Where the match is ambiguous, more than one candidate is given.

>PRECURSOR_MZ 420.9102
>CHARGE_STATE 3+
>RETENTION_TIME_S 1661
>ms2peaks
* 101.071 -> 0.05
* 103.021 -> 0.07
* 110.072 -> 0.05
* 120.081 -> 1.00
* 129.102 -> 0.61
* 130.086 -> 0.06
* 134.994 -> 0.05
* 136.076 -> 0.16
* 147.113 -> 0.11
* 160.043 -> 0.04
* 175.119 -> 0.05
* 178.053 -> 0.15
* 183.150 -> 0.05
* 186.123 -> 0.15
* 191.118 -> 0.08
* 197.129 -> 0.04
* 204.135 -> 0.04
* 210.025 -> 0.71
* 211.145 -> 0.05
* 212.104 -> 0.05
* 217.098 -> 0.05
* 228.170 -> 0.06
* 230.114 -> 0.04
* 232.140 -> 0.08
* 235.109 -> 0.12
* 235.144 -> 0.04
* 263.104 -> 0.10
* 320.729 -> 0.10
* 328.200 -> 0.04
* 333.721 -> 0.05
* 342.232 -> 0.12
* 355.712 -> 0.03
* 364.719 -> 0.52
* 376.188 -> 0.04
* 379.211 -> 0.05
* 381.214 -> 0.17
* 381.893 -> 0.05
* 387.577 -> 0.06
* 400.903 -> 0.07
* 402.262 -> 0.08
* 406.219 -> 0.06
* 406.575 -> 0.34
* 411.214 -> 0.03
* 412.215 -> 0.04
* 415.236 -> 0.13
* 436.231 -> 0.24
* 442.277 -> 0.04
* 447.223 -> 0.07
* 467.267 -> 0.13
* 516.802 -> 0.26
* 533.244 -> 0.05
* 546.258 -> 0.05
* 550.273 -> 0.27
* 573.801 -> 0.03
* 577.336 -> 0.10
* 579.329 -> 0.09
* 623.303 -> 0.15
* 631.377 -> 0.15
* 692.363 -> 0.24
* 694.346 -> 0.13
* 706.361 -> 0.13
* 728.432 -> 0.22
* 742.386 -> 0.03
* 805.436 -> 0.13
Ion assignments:
- y1, 175.119
- y2, 232.140
- y3, 379.211
- y4, 436.231
- y5, 550.273
- y7, 706.361
- y8, 805.436
- y9²⁺, 467.267
- y10²⁺, 516.802
- b3, 328.200
- y5-NH3, 533.244
- b2-NH3, 212.104
- precursor-NH3³⁺, 415.236
- immonium F, 120.081
Shortlist: {"(carb)-GKVKVGVNGFGR": 0.85, "other": 0.15}
Mass error: -0.9 ppm
Explained intensity: 31%
Bond coverage: 9 of 11
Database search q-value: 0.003
Precursor neutral mass: 1259.709 Da

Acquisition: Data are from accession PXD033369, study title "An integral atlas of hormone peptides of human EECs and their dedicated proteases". The sample derives from Homo sapiens. Sample conditions: genotype: PCSK1 and PCSK2 double knockout. The protein sample was treated with trypsin for digestion. Source instrument: Orbitrap Exploris 480.